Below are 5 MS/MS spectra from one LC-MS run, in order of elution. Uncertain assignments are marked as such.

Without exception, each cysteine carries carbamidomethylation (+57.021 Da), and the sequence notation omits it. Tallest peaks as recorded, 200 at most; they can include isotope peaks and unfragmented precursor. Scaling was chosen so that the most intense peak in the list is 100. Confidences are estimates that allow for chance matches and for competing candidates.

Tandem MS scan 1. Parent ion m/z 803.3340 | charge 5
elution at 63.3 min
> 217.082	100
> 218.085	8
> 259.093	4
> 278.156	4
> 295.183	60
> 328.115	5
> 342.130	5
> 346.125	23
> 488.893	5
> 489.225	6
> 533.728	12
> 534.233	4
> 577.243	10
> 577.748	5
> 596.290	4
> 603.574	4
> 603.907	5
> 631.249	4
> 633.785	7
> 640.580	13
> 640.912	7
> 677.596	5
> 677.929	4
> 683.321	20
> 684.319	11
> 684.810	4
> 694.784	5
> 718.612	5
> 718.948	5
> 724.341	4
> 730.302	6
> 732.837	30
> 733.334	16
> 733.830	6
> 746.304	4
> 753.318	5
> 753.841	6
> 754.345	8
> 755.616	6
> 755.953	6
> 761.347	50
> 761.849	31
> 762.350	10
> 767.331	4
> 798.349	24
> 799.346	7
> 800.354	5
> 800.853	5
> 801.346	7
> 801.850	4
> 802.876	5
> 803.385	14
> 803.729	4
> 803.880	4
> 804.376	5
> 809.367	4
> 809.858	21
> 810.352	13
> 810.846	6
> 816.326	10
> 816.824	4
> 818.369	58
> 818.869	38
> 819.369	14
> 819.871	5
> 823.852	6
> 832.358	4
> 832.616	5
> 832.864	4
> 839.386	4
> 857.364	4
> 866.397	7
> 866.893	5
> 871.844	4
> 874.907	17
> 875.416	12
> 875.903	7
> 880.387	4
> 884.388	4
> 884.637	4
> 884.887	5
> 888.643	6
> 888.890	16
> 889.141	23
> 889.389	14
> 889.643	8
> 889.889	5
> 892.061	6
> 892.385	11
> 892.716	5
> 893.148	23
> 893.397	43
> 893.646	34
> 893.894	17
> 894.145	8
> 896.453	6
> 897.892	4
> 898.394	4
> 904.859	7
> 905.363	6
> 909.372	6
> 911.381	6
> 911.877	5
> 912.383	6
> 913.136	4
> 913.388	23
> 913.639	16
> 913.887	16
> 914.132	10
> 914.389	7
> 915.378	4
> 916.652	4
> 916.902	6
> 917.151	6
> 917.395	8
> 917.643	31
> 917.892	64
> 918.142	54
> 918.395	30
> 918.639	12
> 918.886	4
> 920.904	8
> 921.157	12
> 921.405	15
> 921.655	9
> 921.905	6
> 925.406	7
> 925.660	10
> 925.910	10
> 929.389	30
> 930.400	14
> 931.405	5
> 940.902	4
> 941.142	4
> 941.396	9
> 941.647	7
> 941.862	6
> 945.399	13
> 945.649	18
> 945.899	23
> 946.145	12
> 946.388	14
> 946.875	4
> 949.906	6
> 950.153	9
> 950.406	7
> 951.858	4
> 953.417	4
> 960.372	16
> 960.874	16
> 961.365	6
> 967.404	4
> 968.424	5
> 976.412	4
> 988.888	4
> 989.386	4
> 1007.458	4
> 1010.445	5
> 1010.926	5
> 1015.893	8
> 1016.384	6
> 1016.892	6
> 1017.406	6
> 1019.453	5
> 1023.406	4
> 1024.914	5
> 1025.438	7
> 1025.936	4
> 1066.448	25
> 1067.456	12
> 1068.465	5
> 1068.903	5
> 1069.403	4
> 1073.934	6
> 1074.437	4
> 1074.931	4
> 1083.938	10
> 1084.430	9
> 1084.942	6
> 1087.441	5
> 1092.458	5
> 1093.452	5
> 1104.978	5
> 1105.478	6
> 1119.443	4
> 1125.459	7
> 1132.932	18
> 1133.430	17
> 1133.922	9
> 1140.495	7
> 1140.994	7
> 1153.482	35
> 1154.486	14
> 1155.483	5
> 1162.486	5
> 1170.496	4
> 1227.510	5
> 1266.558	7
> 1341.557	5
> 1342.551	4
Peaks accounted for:
mz,ion
295.183,y2 +NR(+6)
596.290,y4 +WD
683.321,y5 +S
798.349,y6 +D
929.389,y7 +M
1066.448,y8 +H
533.728,y8^2
1153.482,y9 +S
577.243,y9^2
1266.558,y10 +L
633.785,y10^2
732.837,y12^2 +PT
488.893,y12^3
761.347,y13^2 +G
818.369,y14^2 +N
874.907,y15^2 +L
1104.978,y19^2
1140.495,y20^2 +A
217.082,b2 +SE
346.125,b3 +E
988.888,b17^2
1068.903,b18^2 +C
1132.932,b19^2 +Q
755.616,b19^3
278.156,y2-NH3
911.381,y7-H2O
809.367,y14-H2O^2
809.858,y14-NH3^2
866.397,y15-NH3^2
1010.445,y17-NH3^2
328.115,b3-H2O
1083.938,b19-H3PO4^2
259.093,internal EE
342.130,internal PED
218.085,b2+i
489.225,y12^3+i
534.233,y8^2+i
577.748,y9^2+i
684.319,y5+i
733.334,y12^2+i
733.830,y12^2+2i
755.953,b19^3+i
761.849,y13^2+i
762.350,y13^2+2i
799.346,y6+i
800.354,y6+2i
810.352,y14-NH3^2+i
818.869,y14^2+i
819.369,y14^2+2i
819.871,y14^2+3i
866.893,y15-NH3^2+i
875.416,y15^2+i
912.383,y7-H2O+i
930.400,y7+i
931.405,y7+2i
989.386,b17^2+i
1067.456,y8+i
1068.465,y8+2i
1069.403,b18^2+i
1105.478,y19^2+i
1133.430,b19^2+i
1133.922,b19^2+2i
1140.994,y20^2+i
1154.486,y9+i
1155.483,y9+2i
ID: SEEPEDSVHR(+6)S(ph)PCHAGDCQLNGPTLSHMDSWDNR(+6) (confidence 0.75); else SEEPEDS(ph)VHR(+6)SPCHAGDCQLNGPTLSHMDSWDNR(+6) (confidence 0.20)

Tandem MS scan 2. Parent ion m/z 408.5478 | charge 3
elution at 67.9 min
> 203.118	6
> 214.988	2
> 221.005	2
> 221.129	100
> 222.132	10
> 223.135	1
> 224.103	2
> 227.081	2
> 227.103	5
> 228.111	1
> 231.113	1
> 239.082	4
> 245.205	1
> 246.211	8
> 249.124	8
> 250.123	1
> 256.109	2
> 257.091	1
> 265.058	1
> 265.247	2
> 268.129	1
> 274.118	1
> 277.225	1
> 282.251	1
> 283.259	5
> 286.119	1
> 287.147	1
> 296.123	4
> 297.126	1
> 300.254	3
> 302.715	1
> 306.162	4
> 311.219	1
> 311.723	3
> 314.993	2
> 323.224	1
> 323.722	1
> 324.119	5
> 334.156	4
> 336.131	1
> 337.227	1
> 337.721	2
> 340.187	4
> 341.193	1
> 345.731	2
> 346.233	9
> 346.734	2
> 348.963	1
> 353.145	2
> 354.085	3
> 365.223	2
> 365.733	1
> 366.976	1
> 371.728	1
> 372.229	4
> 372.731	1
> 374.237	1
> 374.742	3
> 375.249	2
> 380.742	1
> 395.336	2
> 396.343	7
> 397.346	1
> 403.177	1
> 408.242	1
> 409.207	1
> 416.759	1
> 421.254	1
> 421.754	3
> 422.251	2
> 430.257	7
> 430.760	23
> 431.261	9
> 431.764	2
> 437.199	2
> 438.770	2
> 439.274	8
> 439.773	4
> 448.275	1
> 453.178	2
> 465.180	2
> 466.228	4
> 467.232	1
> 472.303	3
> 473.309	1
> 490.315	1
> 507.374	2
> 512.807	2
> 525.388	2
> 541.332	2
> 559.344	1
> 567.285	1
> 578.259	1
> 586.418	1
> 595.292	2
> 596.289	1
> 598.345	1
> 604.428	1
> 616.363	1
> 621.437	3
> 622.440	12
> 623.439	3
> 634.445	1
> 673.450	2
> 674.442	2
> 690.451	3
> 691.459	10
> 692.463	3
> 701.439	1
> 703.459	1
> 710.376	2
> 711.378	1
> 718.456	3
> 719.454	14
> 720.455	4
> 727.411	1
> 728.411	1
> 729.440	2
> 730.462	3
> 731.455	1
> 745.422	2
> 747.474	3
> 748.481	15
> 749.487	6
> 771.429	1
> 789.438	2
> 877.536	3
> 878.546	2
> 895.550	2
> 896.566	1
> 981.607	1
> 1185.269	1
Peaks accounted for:
mz,ion
283.259,y2 +K(+4)K(+4)
396.343,y3 +L
525.388,y4 +E
622.440,y5 +P
311.723,y5^2
789.438,y6 +S(ph)
249.124,b2 +TF
265.247,y2-H2O
507.374,y4-H2O
604.428,y5-H2O
302.715,y5-H2O^2
691.459,y6-H3PO4
771.429,y6-H2O
346.233,y6-H3PO4^2
877.536,y7-H3PO4
439.274,y7-H3PO4^2
512.807,y8-H3PO4^2
231.113,b2-H2O
221.129,a2
227.103,internal PE
246.211,internal LK(+4)
265.058,internal S(ph)P
306.162,internal FW-CO
334.156,internal FW
340.187,internal PEL
354.085,internal WS(ph)
222.132,a2+i
223.135,a2+2i
341.193,internal PEL+i
346.734,y6-H3PO4^2+i
397.346,y3+i
439.773,y7-H3PO4^2+i
623.439,y5+i
692.463,y6-H3PO4+i
878.546,y7-H3PO4+i
ID: TFWS(ph)PELK(+4)K(+4) (confidence 0.99)

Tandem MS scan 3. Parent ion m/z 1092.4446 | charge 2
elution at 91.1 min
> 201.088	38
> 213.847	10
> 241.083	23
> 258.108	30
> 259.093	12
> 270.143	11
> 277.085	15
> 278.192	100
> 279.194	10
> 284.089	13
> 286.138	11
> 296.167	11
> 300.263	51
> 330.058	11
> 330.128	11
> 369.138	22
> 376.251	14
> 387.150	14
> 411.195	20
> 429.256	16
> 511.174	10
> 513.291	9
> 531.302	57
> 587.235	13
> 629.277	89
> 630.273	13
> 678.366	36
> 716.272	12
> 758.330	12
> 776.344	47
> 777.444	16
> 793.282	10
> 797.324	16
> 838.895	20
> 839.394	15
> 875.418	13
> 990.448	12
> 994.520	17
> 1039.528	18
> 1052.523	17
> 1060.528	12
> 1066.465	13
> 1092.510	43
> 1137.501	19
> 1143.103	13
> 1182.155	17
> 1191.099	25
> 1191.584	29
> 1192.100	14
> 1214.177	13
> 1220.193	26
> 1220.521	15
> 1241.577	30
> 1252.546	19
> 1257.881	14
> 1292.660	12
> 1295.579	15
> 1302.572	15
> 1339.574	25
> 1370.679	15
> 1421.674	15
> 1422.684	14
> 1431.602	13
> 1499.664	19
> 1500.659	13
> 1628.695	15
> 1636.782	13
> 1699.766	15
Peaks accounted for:
mz,ion
278.192,y2 +PR(+6)
629.277,y5 +PSS(ph)
776.344,y6 +F
875.418,y7 +V
990.448,y8 +D
1137.501,y9 +F
1252.546,y10 +D
1339.574,y11 +S
201.088,b2 +AE
258.108,b3 +G
387.150,b4 +E
587.235,b6 +AE
716.272,b7 +E
531.302,y5-H3PO4
678.366,y6-H3PO4
758.330,y6-H2O
777.444,y7-H3PO4
1039.528,y9-H3PO4
1241.577,y11-H3PO4
1499.664,y13-H3PO4
1628.695,y14-H3PO4
1699.766,y15-H3PO4
369.138,b4-H2O
241.083,internal EE-H2O
259.093,internal EE
330.128,internal EAE
279.194,y2+i
1500.659,y13-H3PO4+i
ID: AEGEAEEESDFDVFPSS(ph)PR(+6) (confidence 0.95)

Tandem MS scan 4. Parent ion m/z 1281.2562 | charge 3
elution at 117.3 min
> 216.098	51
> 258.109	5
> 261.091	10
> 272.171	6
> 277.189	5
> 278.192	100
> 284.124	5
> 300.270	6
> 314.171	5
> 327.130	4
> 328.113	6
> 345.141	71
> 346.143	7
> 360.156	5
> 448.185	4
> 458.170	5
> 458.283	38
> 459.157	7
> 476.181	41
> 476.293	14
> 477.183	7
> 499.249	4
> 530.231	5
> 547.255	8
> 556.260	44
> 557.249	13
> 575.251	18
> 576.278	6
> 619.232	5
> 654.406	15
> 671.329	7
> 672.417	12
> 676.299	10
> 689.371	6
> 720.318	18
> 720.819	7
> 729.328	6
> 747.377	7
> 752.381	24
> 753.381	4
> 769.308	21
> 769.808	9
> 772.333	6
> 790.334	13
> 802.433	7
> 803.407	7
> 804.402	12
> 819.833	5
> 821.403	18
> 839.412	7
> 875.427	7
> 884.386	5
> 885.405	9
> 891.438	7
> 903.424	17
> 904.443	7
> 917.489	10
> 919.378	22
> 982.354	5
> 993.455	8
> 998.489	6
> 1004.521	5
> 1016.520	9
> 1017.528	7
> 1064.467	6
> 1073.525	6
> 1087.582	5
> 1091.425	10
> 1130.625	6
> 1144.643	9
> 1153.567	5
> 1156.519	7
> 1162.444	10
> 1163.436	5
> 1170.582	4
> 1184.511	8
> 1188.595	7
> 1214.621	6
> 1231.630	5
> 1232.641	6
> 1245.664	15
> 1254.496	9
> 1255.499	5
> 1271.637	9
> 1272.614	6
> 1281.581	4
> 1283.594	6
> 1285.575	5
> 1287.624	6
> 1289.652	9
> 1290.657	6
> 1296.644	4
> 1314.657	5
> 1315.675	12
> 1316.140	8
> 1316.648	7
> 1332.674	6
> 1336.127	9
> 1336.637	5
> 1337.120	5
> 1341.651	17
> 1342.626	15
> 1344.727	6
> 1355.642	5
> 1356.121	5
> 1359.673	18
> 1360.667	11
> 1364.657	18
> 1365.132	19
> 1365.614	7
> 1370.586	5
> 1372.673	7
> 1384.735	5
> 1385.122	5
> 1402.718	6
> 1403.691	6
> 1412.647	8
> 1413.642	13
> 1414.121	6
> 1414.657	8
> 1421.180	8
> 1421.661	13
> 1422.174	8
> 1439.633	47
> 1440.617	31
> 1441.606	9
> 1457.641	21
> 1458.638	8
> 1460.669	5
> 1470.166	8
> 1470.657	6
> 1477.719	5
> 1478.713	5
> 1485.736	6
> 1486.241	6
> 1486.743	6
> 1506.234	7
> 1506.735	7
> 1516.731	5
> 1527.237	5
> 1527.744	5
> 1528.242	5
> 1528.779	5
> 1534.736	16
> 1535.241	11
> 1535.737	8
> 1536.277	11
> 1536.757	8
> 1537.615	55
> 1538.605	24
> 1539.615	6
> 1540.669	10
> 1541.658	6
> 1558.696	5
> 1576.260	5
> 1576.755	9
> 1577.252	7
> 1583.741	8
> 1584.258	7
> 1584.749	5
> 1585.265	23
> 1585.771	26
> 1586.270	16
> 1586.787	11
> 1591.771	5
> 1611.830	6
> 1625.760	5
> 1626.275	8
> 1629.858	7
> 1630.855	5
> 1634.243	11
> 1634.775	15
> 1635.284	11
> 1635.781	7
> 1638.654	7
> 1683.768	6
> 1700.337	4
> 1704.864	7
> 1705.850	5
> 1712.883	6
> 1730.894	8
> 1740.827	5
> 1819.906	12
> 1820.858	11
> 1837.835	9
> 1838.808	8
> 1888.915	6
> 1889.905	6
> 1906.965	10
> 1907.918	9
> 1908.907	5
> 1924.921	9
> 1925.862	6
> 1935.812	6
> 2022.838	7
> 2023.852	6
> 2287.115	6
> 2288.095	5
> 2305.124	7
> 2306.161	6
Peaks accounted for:
mz,ion
278.192,y2 +PR(+6)
556.260,y4 +PT(ph)
752.381,y6 +PV
919.378,y7 +S(ph)
1091.425,y9 +GD
1254.496,y10 +Y
1537.615,y13 +PGE
769.308,y13^2
1638.654,y14 +T
819.833,y14^2
1935.812,y17 +PSL
2022.838,y18 +S
1385.122,y25^2
1413.642,y26^2 +G
1470.166,y27^2 +L
1583.741,y30^2 +GGI
1634.243,y31^2 +T
1683.768,y32^2 +V
216.098,b2 +SQ
345.141,b3 +E
476.181,b4 +M
575.251,b5 +V
676.299,b6 +T
790.334,b8 +GG
903.424,b9 +I
1016.520,b10 +L
1073.525,b11 +G
1170.582,b12 +P
1341.651,b14 +GN
1478.713,b15 +H
1591.771,b16 +L
1704.864,b17 +L
1819.906,b18 +D
2305.124,b23
458.283,y4-H3PO4
654.406,y6-H3PO4
821.403,y7-H3PO4
993.455,y9-H3PO4
1156.519,y10-H3PO4
619.232,y10-NH3^2
1285.575,y11-H3PO4
1439.633,y13-H3PO4
720.318,y13-H3PO4^2
1540.669,y14-H3PO4
1837.835,y17-H3PO4
1336.127,y25-H3PO4^2
1364.657,y26-H3PO4^2
1421.180,y27-H3PO4^2
1477.719,y28-H3PO4^2
1506.234,y29-H3PO4^2
1534.736,y30-H3PO4^2
1585.265,y31-H3PO4^2
1625.760,y31-NH3^2
1700.337,y33-H3PO4^2
327.130,b3-H2O
328.113,b3-NH3
458.170,b4-H2O
459.157,b4-NH3
772.333,b8-H2O
885.405,b9-H2O
998.489,b10-H2O
1153.567,b12-NH3
1888.915,b19-H2O
2287.115,b23-H2O
448.185,a4
547.255,a5
875.427,a9
258.109,internal QE
261.091,internal EM
284.124,internal PGE
346.143,b3+i
477.183,b4+i
720.819,y13-H3PO4^2+i
753.381,y6+i
769.808,y13^2+i
1017.528,b10+i
1255.499,y10+i
1336.637,y25-H3PO4^2+i
1470.657,y27^2+i
1506.735,y29-H3PO4^2+i
1535.241,y30-H3PO4^2+i
1535.737,y30-H3PO4^2+2i
1585.771,y31-H3PO4^2+i
1586.270,y31-H3PO4^2+2i
1889.905,b19-H2O+i
2023.852,y18+i
ID: SQEMVTGGILGPGNHLLDSPSLTPGEYGDS(ph)PVPT(ph)PR(+6) (confidence 0.99)

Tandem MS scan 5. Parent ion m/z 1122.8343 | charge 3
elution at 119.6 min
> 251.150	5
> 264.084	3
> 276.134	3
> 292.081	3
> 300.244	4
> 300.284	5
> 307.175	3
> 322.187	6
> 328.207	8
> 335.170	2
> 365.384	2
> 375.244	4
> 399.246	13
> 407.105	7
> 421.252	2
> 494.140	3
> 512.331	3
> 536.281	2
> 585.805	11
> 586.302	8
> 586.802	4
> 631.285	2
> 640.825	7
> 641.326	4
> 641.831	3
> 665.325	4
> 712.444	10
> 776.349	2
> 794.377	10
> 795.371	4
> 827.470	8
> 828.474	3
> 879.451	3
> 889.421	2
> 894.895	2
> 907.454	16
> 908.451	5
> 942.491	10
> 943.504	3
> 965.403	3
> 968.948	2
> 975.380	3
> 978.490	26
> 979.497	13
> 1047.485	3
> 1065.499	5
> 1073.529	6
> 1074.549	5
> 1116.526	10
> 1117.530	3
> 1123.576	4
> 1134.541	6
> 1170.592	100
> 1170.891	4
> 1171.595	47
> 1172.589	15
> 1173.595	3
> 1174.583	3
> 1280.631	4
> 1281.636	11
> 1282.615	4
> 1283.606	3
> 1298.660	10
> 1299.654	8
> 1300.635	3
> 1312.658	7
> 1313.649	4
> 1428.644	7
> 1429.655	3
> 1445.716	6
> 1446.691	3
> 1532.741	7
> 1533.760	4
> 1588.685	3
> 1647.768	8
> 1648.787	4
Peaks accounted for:
mz,ion
328.207,y2 +FR(+6)
399.246,y3 +A
512.331,y4 +I
712.444,y6 +SL
827.470,y7 +D
942.491,y8 +D
1073.529,y9 +M
1170.592,y10 +P
585.805,y10^2
1298.660,y11 +Q
1445.716,y12 +F
1532.741,y13 +S
1647.768,y14 +D
251.150,b2 +LH
322.187,b3 +A
421.252,b4 +V
536.281,b5 +D
665.325,b6 +E
794.377,b7 +E
907.454,b8 +L
978.490,b9 +A
1428.644,b13
1588.685,b14 +C
1280.631,y11-H2O
1281.636,y11-NH3
640.825,y11-H2O^2
776.349,b7-H2O
1134.541,b11-H3PO4
879.451,a8
264.084,internal CM-CO
276.134,internal FQ
292.081,internal CM
407.105,internal CMD
494.140,internal CMDS
586.302,y10^2+i
586.802,y10^2+2i
641.326,y11-H2O^2+i
641.831,y11-H2O^2+2i
828.474,y7+i
908.451,b8+i
979.497,b9+i
1171.595,y10+i
1172.589,y10+2i
1173.595,y10+3i
1299.654,y11+i
1429.655,b13+i
ID: LHAVDEELASS(ph)PVCMDSFQPMDDSLIAFR(+6) (confidence 0.80); else LHAVDEELAS(ph)SPVCMDSFQPMDDSLIAFR(+6) (confidence 0.15)

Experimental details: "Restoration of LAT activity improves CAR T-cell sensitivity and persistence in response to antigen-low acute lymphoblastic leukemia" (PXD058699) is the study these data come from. The biological material was derived from Homo sapiens. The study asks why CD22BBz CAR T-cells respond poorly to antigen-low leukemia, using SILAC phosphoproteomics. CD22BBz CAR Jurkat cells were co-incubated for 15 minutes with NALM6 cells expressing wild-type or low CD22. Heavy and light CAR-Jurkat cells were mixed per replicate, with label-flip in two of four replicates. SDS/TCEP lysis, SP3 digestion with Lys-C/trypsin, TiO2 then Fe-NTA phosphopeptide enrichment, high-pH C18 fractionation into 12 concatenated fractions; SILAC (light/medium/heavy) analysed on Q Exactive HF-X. Conditions of this sample: strain: Jurkat (CD22BBz CAR clone) co-incubated with NALM6; material: cells; time: 15 min co-incubation; extract: phosphopeptides (TiO2 and Fe-NTA enrichment); fraction: high pH fraction 5. Digestion was done with trypsin. MS/MS on Q Exactive HF-X, fragmentation by HCD.